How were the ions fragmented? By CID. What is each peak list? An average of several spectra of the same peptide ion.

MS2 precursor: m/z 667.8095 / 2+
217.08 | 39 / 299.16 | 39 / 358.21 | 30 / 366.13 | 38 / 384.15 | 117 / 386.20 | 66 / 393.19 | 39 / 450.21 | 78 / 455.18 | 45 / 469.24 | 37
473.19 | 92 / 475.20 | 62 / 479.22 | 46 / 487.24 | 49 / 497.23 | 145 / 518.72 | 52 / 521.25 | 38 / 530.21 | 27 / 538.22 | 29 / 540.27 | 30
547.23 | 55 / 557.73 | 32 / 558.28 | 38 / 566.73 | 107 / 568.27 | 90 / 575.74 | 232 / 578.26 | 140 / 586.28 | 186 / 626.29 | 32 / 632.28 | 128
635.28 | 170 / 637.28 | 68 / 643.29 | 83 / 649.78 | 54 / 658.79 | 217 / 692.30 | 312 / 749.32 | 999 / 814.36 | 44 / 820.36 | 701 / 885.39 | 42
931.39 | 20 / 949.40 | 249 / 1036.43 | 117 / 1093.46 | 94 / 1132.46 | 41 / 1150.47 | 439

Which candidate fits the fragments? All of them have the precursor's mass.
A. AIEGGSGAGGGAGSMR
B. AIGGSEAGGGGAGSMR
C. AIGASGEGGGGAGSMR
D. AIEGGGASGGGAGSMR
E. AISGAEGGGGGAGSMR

Answer B: AIGGSEAGGGGAGSMR. Matching the b and y ions to the spectrum gives 13 for A, 23 for B, 16 for C, 12 for D and 14 for E.

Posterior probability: 0.99
Interpreted peaks: internal SE = 217.08, b4 = 299.16, a5 = 358.21, b5 = 386.20, y3 = 393.19, y4 = 450.21, y11²⁺ = 475.20, b6-H2O = 497.23, y12²⁺ = 518.72, y5 = 521.25, y13-H2O²⁺ = 538.22, y13²⁺ = 547.23, a7 = 558.28, y14-H2O²⁺ = 566.73, b7-H2O = 568.27, y14²⁺ = 575.74, y6 = 578.26, b7 = 586.28, y15²⁺ = 632.28, y7 = 635.28, b8 = 643.29, prec-H2O²⁺ = 658.79, y8 = 692.30, y9 = 749.32, b11 = 814.36, y10 = 820.36, b12 = 885.39, y11-H2O = 931.39, y11 = 949.40, y12 = 1036.43, y13 = 1093.46, y14-H2O = 1132.46, y14 = 1150.47